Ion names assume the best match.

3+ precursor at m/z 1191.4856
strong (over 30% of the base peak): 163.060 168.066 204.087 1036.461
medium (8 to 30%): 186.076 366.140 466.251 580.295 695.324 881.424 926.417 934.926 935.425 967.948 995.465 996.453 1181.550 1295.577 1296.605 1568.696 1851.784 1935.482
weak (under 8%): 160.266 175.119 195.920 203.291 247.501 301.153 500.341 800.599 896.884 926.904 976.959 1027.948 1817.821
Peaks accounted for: 175.12 y1 +R | 466.25 y4 +GPH | 580.30 y5 +N | 695.32 y6 +D | 881.42 y8 +SV | 995.47 y9 +N | 1181.55 y10 +W | 1295.58 y11 +N | 1568.70 y13 +SW | 301.15 b3 +SNV | 168.07 ox HexNAc-2H2O | 186.08 ox HexNAc-H2O | 204.09 ox HexNAc | 366.14 ox HexHexNAc | 934.93 Y0++ | 1036.46 Y1++ | 935.43 Y0++ isotope
Candidate sequences:
1. SN(HexNAc2Hex8)VSWNWNSVDNGPHR picked at isotope +1 (90%)
Chemical formula: C144H219N29O76; Explained intensity: 67%; Bond coverage: 9 of 15; Order taken from the database: S1-V3, S4-W5, S9-V10, G13-H15

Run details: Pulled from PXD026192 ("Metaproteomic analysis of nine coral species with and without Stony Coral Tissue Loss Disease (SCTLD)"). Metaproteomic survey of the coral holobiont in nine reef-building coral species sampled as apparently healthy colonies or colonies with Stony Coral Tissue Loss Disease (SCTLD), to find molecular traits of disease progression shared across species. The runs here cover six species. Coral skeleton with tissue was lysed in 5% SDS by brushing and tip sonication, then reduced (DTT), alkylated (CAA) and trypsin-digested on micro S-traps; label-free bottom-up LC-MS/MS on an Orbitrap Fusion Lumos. Sample conditions: organism: Pseudodiploria strigosa; material: coral nubbin (tissue with skeleton). Digestion was done with trypsin. The instrument used was Orbitrap Fusion Lumos.